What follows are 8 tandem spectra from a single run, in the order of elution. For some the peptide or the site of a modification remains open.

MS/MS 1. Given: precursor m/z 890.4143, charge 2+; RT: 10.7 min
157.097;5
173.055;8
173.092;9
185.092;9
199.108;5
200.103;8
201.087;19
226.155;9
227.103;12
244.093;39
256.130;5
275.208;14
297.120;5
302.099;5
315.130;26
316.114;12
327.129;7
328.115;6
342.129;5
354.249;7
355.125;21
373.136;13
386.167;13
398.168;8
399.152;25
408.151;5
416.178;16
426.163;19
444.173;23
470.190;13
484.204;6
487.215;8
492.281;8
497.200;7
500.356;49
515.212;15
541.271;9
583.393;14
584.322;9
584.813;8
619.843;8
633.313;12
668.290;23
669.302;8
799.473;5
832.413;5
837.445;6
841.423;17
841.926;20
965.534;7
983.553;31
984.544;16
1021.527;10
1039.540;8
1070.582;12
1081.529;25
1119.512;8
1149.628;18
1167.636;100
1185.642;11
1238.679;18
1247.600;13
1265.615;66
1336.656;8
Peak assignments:
275.208	y2 +KK
500.356	y4 +PK
1081.529	y9
541.271	y9(2+)
1265.615	y11 +PS
633.313	y11(2+)
1336.656	y12 +A
201.087	b2 +AE
316.114	b3 +D
373.136	b4 +G
444.173	b5 +A
515.212	b6 +A
583.393	y5-H3PO4
799.473	y7-H3PO4
983.553	y9-H3PO4
492.281	y9-H3PO4(2+)
1070.582	y10-H3PO4
1167.636	y11-H3PO4
1247.600	y11-H2O
584.322	y11-H3PO4(2+)
1238.679	y12-H3PO4
619.843	y12-H3PO4(2+)
355.125	b4-H2O
426.163	b5-H2O
497.200	b6-H2O
173.092	a2
416.178	a5
487.215	a6
841.423	p-H3PO4(2+)
157.097	int. PS-CO
173.055	int. DG
185.092	int. PS
200.103	int. GAA
226.155	int. PK
244.093	int. DGA
256.130	int. APS
302.099	int. EDG
315.130	int. DGAA
354.249	int. PKK
841.926	p-H3PO4(2+) iso1
Hits:
  AEDGAAPSPSSET[Phospho]PKKK: 0.95
Source protein: Myristoylated alanine-rich C-kinase substrate (Marcks, P26645); Taxon: Mus musculus

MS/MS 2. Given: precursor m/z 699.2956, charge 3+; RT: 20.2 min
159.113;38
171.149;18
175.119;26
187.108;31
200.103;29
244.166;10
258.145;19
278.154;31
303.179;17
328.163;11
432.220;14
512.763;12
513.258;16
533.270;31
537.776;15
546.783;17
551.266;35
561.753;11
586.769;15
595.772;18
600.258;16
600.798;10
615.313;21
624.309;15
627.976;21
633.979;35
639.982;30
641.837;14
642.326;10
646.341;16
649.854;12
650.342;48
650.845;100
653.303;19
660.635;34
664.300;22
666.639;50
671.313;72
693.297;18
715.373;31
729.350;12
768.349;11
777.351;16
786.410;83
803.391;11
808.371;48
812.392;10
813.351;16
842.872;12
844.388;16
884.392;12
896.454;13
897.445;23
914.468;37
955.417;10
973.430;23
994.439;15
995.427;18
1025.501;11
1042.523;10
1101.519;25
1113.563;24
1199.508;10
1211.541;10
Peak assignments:
175.119	y1 +R
729.350	y6
844.388	y7 +D
973.430	y8 +E
1199.508	y10 +PE
600.258	y10(2+)
777.351	y13(2+) +QEP
955.417	y8-H2O
768.349	y13-H2O(2+)
693.297	p-H2O(3+)
Hits:
  [Gln->pyro-Glu]-QQESSQEPPEEDQDVDPR: 0.90
Source protein: FLYWCH-type zinc finger-containing protein 1 (Flywch1, Q8CI03); Taxon: Mus musculus

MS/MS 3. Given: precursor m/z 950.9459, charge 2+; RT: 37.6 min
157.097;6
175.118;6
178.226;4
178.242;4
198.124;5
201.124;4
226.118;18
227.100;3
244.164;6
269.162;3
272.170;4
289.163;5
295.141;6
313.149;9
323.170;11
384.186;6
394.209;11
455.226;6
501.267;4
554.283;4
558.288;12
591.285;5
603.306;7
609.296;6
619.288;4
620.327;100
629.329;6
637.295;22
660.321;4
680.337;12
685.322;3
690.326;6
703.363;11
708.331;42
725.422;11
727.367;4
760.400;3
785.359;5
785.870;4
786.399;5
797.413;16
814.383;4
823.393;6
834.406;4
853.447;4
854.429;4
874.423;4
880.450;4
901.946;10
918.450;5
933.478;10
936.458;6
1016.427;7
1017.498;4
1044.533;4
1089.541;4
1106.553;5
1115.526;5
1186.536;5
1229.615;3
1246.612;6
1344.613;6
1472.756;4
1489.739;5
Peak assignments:
175.118	y1 +R
289.163	y2 +N
620.327	y5 +PPH
1016.427	y8 +NTT[Phospho]
1186.536	y10 +AV
1344.613	y12 +SA
785.359	y14(2+) +PQ
201.124	b2 +LS
603.306	y5-NH3
703.363	y6-H3PO4
918.450	y8-H3PO4
1246.612	y12-H3PO4
901.946	p-H3PO4(2+)
295.141	int. PQS-H2O
313.149	int. PQS
384.186	int. PQSA
455.226	int. PQSAA
Hits:
  LSMPQSAAVNTT[Phospho]PPHNR: 0.98
Source protein: Ral GTPase-activating protein subunit beta (Ralgapb, Q8BQZ4); Taxon: Mus musculus

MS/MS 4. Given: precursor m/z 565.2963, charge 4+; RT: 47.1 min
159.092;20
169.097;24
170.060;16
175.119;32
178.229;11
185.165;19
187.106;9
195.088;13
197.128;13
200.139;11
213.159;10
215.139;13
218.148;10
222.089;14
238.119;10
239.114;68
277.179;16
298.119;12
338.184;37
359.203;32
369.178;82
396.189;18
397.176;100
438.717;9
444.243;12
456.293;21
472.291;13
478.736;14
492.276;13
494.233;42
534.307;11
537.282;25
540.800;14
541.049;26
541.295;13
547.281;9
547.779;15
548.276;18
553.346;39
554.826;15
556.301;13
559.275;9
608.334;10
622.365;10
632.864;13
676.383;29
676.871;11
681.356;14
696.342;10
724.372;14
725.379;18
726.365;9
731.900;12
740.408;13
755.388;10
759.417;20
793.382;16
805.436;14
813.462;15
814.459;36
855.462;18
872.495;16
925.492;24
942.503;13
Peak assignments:
175.119	y1 +R
456.293	y4 +PAI
553.346	y5 +P
277.179	y5(2+)
725.379	y13(2+)
239.114	b2 +TH
338.184	b3 +V
681.356	b6 +LTE
622.365	y6-H3PO4
554.826	y10-H3PO4(2+)
632.864	y12-H3PO4(2+)
676.383	y13-H3PO4(2+)
740.408	y14-H3PO4(2+)
855.462	y16-H3PO4(2+)
534.307	b5-H2O
540.800	p-H3PO4(4+)
541.049	p-H3PO4(4+) iso1
Hits:
  THVLTEQSGVHVLHS[Phospho]PPAIR: 0.90
Source protein: Microtubule cross-linking factor 1 (Mtcl1, Q3UHU5); Taxon: Mus musculus

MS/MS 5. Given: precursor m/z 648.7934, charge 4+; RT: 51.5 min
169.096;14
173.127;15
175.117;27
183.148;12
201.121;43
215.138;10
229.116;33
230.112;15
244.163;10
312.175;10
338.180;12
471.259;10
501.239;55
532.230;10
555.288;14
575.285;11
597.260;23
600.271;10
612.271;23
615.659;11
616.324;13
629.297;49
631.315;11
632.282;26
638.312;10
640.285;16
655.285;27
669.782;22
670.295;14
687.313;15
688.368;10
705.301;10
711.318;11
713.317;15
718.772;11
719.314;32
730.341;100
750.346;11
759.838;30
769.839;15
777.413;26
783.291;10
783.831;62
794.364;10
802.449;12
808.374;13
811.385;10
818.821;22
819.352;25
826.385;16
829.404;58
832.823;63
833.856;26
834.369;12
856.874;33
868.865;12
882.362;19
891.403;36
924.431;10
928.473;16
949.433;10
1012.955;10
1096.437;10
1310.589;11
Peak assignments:
175.117	y1 +R
338.180	y2 +Y
501.239	y3 +Y
629.297	y4 +Q
730.341	y5 +T
829.404	y6 +V
928.473	y7 +V
229.116	b2 +VE
832.823	b13(2+)
882.362	b14(2+) +V
655.285	b16(3+) +VT
612.271	y4-NH3
713.317	y5-NH3
811.385	y6-H2O
719.314	b12-H3PO4(2+)
783.831	b13-H3PO4(2+)
201.121	a2
230.112	int. TQ
Hits:
  VEELDES[Phospho]RHMTQEVVTQYYR: 0.55
  VEELDESRHMT[Phospho]QEVVTQYYR: 0.35
The peaks do not settle the modification site.
Source protein: Serine/threonine-protein kinase NLK (Nlk, O54949); Taxon: Mus musculus

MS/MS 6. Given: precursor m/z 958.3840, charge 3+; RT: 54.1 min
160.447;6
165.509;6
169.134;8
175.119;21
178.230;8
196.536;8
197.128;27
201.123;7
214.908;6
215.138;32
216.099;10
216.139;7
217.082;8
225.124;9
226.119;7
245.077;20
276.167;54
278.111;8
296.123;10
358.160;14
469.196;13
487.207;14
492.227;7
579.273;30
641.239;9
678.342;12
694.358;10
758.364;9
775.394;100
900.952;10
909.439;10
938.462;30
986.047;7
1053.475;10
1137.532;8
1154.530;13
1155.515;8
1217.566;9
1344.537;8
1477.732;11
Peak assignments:
175.119	y1 +R
276.167	y2 +T
579.273	y5 +STD
678.342	y6 +V
775.394	y7 +P
938.462	y8 +Y
1053.475	y9 +D
1154.530	y10 +T
487.207	b4
758.364	y7-NH3
225.124	b2-H2O
469.196	b4-H2O
215.138	a2
169.134	int. PV-CO
197.128	int. PV
201.123	int. LS
216.099	int. SQ
217.082	int. ES
245.077	int. ED
358.160	int. IED
Hits:
  EIEDLSQS[Phospho]QS[Phospho]PESETDYPVSTDTR: 0.25
  EIEDLS[Phospho]QSQS[Phospho]PESETDYPVSTDTR: 0.25
  EIEDLSQSQS[Phospho]PES[Phospho]ETDYPVSTDTR: 0.25
The peaks do not settle the modification site.

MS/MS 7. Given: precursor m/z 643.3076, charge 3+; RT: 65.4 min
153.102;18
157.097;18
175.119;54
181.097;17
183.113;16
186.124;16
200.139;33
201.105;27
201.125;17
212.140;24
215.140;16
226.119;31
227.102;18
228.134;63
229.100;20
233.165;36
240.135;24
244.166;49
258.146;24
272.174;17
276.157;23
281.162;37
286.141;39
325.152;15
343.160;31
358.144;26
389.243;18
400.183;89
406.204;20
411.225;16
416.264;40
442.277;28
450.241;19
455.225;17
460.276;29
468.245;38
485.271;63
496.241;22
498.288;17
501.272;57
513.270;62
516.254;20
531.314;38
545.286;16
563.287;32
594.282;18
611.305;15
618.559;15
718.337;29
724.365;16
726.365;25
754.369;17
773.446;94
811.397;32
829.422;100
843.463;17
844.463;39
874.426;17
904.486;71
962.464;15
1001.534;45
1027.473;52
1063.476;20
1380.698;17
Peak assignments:
276.157	y2 +EK
389.243	y3 +L
460.276	y4 +A
531.314	y5 +A
773.446	y7 +EL
904.486	y8 +M
1001.534	y9 +P
501.272	y9(2+)
258.146	y2-H2O
240.135	b3-H3PO4
286.141	int. TSP
358.144	int. PME
Hits:
  GS[Phospho]LGKDTTSPMELAALEK: 0.70
  GSLGKDT[Phospho]TSPMELAALEK: 0.10
  GSLGKDTTS[Phospho]PMELAALEK: 0.10
The peaks do not settle the modification site.
Source protein: Phosphofurin acidic cluster sorting protein 1 (Pacs1, Q8K212); Taxon: Mus musculus

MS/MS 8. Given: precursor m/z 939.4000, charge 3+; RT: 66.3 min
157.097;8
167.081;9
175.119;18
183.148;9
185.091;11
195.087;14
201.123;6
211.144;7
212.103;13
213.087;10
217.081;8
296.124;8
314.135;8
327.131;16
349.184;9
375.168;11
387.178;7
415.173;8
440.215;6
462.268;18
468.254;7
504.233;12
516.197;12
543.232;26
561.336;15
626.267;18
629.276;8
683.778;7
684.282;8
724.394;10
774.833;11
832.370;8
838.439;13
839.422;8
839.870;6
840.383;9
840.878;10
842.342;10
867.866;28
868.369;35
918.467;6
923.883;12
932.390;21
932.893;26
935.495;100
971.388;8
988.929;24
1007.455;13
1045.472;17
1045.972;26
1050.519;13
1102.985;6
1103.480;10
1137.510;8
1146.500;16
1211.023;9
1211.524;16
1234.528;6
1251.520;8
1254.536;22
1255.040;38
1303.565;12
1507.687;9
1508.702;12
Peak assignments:
175.119	y1 +R
1007.455	y8
504.233	y8(2+)
1251.520	y10 +ED
626.267	y10(2+)
683.778	y11(2+) +D
211.144	b2 +LP
629.276	b6
774.833	y13-H3PO4(2+)
867.866	y15-H3PO4(2+)
932.390	y16-H3PO4(2+)
988.929	y17-H3PO4(2+)
1045.472	y18-H3PO4(2+)
1102.985	y19-H3PO4(2+)
1146.500	y20-H3PO4(2+)
1211.023	y21-H3PO4(2+)
1254.536	y22-H3PO4(2+)
183.148	a2
296.124	int. PSE-H2O
314.135	int. PSE
516.197	int. PSESD
684.282	y11(2+) iso1
868.369	y15-H3PO4(2+) iso1
932.893	y16-H3PO4(2+) iso1
1045.972	y18-H3PO4(2+) iso1
1103.480	y19-H3PO4(2+) iso1
1211.524	y21-H3PO4(2+) iso1
1255.040	y22-H3PO4(2+) iso1
Hits:
  LPSESDLLEGEVT[Phospho]DEDEEAEMSRR: 0.99
Source protein: Inactive phospholipase C-like protein 1 (Plcl1, Q3USB7); Taxon: Mus musculus
Another precursor seems to contribute: HGGYQPSDEHKTDLNPDNLQGGDDLDPNYVLSSR (4+), giving b2 195.087, y3 349.184, b4 415.173, y4 462.268, b5 543.232, y5 561.336, y6 724.394, y7 838.439, b8 842.342, y8 935.495, b9 971.388, y9 1050.519

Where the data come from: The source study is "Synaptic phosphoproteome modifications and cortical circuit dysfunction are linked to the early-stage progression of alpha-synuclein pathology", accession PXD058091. Source species: Mus musculus. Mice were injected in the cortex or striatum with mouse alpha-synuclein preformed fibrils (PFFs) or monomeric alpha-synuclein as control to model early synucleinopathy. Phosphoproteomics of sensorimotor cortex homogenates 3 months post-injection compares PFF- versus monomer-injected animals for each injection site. Cortex homogenized in ammonium bicarbonate with inhibitors, acetone precipitated, reduced/alkylated (iodoethanol), barocycler trypsin digestion, C18 desalting, PolyMAC phosphopeptide enrichment; nanoLC C18 160-min gradient, Orbitrap Fusion Lumos DDA HCD. Protein cleavage by trypsin. Measured on Orbitrap Fusion Lumos (HCD).